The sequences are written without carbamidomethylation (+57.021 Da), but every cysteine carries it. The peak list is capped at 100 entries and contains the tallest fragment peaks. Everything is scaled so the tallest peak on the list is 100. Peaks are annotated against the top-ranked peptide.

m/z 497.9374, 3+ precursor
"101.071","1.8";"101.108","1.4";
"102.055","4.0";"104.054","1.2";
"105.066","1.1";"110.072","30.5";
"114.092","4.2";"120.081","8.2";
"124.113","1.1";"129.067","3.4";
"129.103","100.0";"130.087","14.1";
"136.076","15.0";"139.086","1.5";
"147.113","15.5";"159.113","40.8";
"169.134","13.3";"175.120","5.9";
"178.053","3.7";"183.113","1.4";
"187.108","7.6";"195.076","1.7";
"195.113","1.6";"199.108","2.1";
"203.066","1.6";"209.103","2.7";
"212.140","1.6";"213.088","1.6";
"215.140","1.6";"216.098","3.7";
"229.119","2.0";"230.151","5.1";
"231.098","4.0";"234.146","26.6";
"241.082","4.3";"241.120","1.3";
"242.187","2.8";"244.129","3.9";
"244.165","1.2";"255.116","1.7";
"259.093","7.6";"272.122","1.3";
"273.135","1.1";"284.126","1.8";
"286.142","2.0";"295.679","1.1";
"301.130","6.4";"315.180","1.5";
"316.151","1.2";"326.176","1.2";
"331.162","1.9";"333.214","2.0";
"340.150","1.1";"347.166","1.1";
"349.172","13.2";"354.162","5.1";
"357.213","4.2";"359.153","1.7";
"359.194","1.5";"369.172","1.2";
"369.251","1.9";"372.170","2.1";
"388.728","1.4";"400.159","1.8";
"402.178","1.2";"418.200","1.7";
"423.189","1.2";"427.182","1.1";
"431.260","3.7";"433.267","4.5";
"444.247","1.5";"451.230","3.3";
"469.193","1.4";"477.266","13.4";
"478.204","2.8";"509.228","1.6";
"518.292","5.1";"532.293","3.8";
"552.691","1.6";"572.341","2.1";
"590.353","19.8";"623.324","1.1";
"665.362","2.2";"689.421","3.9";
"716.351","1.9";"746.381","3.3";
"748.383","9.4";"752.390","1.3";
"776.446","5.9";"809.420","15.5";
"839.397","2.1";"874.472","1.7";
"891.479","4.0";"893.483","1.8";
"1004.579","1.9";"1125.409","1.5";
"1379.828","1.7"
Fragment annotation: imm K (101.108), imm E (102.055), y1-H2O (129.103), y1-NH3 (130.087), y1 (147.113), b2-H2O (212.140), b2 (230.151), y2 (234.146), y5++ (295.679), internal-LDS (316.151), y3-H2O (331.162), y3 (349.172), internal-LKD (357.213), b3 (359.194), y7++ (388.728), internal-LKDS (444.247), y4 (477.266), y5-H2O (572.341), y5 (590.353), y11-NH3++ (623.324), y6 (689.421), b6 (716.351), y7 (776.446), y8 (891.479), y9 (1004.579)
Ranking:
1. TKEELDSVLKDSK - 0.99
Chemical formula: C63H110N16O25 | Precursor error: +5.1 ppm | Share of listed intensity explained: 46% | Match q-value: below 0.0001 | Observed mass: 1490.790 Da
Probably mixed in: SVGSFGGASVK (2+, m/z 498.26): b2 (187.108), b3 (244.129), y3 (333.214), y6 (518.292), y7 (665.362), y8 (752.390), y9 (809.420)

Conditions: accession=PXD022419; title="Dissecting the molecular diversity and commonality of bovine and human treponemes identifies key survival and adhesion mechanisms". Recorded for this sample: material: cell pellet. The enzyme used for digestion was trypsin. Instrument for these spectra: Q Exactive.